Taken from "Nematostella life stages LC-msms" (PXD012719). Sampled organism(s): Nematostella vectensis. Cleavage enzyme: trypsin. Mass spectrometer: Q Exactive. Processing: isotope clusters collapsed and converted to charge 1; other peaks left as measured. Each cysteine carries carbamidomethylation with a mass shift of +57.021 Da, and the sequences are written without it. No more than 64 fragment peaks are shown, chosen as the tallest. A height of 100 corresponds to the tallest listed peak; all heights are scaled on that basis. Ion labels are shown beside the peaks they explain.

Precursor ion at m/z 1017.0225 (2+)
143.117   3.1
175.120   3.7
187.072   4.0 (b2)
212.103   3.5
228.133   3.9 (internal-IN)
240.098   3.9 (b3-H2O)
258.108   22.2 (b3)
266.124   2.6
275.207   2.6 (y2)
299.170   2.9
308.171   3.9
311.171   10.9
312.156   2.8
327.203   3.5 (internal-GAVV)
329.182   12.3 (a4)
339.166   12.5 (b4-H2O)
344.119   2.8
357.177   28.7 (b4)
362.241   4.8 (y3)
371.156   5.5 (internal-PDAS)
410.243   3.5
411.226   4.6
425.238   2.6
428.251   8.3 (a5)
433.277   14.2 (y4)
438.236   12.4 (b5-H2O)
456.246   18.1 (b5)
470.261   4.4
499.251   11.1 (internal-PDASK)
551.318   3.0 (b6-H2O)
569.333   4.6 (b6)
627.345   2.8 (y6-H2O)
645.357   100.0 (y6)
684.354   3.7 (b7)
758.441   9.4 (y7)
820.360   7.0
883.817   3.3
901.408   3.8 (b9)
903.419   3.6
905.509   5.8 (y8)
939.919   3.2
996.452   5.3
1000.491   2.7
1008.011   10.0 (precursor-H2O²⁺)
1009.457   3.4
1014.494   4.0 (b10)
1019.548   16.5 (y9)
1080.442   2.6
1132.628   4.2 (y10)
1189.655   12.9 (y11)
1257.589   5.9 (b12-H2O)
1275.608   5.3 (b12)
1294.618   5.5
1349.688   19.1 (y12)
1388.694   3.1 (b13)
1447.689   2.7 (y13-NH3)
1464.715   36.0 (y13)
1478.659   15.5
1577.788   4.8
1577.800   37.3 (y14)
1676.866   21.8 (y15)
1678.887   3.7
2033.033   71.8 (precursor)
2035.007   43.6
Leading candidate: EGAVVIDCGINFIPDASKK (0.99)
PTMs: only the fixed ones | Calculated mass: 2032.0299 Da | Error: +0.3 ppm | Bond coverage: 15 of 18 | Order not fixed by the main ion series: E1-G2, P14-D15